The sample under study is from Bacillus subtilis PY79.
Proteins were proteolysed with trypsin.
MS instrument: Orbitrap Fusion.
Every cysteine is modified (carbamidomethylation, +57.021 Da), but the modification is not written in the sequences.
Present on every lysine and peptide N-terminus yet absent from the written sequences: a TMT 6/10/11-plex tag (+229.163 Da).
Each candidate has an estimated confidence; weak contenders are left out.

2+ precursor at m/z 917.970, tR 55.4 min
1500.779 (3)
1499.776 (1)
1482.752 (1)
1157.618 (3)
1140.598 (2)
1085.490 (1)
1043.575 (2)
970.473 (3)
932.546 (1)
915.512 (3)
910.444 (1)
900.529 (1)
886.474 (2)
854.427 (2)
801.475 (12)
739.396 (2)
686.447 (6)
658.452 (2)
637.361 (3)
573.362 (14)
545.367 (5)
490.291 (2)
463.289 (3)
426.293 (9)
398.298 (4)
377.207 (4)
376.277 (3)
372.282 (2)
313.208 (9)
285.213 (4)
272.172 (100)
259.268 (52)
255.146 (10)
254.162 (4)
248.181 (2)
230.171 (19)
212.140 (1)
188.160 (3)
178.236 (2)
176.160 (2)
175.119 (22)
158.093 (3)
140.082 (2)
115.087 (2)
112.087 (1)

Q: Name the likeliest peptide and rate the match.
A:
1) M[Oxidation]LFIDNQNINDPR (0.99)

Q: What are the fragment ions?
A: [(112.087, "imm. R-NH3"), (158.093, "y1-NH3"), (175.119, "y1"), (230.171, "tag ion"), (254.162, "y2-H2O"), (255.146, "y2-NH3"), (272.172, "y2"), (377.207, "b1"), (426.293, "b2-CH4SO"), (490.291, "b2"), (573.362, "b3-CH4SO"), (637.361, "b3"), (686.447, "b4-CH4SO"), (801.475, "b5-CH4SO"), (915.512, "b6-CH4SO"), (970.473, "y8"), (1043.575, "b7-CH4SO"), (1085.490, "y9"), (1157.618, "b8-CH4SO"), (1499.776, "b11-CH4SO")]

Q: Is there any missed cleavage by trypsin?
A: It has none.

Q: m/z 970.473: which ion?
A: The m/z 970.473 peak is y8, meaning the last 8 residues (NQNINDPR), charge 1+.

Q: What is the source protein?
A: Lipoate-protein ligase LplJ (lplJ, O07608), residues 1 to 13.

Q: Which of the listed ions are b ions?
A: b1, b2 and b3.